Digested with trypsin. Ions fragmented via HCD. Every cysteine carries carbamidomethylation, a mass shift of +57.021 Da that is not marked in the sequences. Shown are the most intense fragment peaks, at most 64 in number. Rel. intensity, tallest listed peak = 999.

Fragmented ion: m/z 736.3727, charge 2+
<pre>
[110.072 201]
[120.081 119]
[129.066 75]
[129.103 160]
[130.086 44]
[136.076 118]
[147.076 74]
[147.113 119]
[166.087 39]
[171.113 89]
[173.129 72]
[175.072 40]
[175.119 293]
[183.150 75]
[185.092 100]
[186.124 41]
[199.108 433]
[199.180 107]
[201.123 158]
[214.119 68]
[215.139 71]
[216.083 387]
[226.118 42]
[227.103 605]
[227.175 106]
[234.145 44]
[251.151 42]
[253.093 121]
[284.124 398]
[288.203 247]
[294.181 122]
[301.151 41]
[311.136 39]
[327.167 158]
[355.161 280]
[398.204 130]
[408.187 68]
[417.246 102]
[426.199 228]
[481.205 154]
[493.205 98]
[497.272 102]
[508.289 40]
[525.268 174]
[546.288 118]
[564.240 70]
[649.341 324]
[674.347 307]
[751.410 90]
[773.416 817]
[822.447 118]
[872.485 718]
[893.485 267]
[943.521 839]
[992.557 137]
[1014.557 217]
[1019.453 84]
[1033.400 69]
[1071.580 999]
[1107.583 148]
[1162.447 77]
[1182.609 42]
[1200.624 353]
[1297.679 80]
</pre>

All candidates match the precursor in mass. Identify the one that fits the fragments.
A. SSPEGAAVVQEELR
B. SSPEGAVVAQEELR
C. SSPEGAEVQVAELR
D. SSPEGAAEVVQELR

SSPEGAAVVQEELR, option A.

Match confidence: confident, 99%
Labelled peaks: 175.119 y1; 288.203 y2; 417.246 y3; 546.288 y4; 674.347 y5; 773.416 y6; 872.485 y7; 943.521 y8; 1014.557 y9; 1071.580 y10; 1200.624 y11; 1297.679 y12; 649.341 y12^2; 175.072 b2; 1182.609 y11-H2O; 147.076 a2; 129.066 GA internal; 171.113 AV internal; 185.092 SP internal; 199.108 PE-CO internal; 227.103 PE internal; 284.124 PEG internal; 355.161 PEGA internal; 426.199 PEGAA internal; 525.268 PEGAAV internal